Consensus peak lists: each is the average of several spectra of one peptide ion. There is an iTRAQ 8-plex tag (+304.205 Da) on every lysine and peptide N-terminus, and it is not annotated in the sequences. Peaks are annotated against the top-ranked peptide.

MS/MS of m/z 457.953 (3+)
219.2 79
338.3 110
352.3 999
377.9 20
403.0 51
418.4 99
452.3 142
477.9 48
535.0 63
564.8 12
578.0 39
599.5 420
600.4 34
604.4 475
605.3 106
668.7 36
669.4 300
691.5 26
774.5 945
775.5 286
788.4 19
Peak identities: b4^2 = 352.3, b1 = 418.4, y6^2 = 477.9, b3 = 604.4, b3 isotope = 605.3, y3 = 669.4, b5 = 774.5, b5 isotope = 775.5
Putative IDs:
1) IADVAFK - 95%
Modifications: only the fixed ones
Bond coverage: 4 of 6
Source protein: ATP synthase subunit d, mitochondrial (At3g52300, Q9FT52)
Protein positions: 8-14
Order not shown by the fragments: A2-D3, F6-K7

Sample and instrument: The sample analysed here came from Arabidopsis thaliana. Fragmentation mode: CID. Fragments were measured at unit resolution, so match them within 0.5 m/z.